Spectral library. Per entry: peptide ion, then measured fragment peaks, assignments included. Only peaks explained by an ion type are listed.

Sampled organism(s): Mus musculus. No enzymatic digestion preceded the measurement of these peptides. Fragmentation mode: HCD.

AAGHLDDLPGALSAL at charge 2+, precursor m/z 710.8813
110.0721[371] Imm-H
132.1025[301] y1
203.1398[303] y2
226.1194[358] internal-PGA
290.1720[160] y3
474.2346[387] b10++
509.7533[503] b11++
600.8065[128] b13-H2O++
628.3684[202] y7
680.3021[200] b7
765.3901[136] a8
793.3864[999] b8
947.4611[225] b10
1018.4985[637] b11
1131.5836[155] b12
Probability: 99%

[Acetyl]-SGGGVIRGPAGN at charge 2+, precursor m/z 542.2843
133.0613[433] y1
169.0613[300] b2-H2O
173.0563[278] y2-NH3
190.0828[278] y2
216.0986[301] a3
226.1192[197] internal-GPA
244.0936[422] b3
301.1150[795] b4
415.1947[203] y5
571.2963[379] y6
667.3541[208] y7-NH3
684.3806[999] y7
Probability: 99%

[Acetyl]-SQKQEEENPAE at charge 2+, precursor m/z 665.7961
102.0557[215] a1
130.0504[151] b1
148.0608[247] y1
219.0981[148] y2
240.0985[213] b2-H2O
298.1406[105] y3-H2O
316.1512[999] y3
430.1948[120] y4
496.2531[98] b4-H2O
514.2642[112] b4
643.3065[165] b5
772.3492[148] b6
901.3912[146] b7
998.4083[312] b8-NH3
1015.4350[600] b8
Probability: 99%

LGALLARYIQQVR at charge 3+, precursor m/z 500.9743
136.0762[133] Imm-Y
143.1184[95] a2
157.1340[76] internal-AL-CO
171.1133[264] b2
175.1195[88] y1
185.1291[35] internal-AL
242.1506[200] b3
517.3003[166] y8++
530.3060[30] y4
573.8425[329] y9++
630.3846[241] y10++
665.9032[335] y11++
694.4142[999] y12++
806.4541[33] y6
1016.5663[31] y8-NH3
Probability: 99%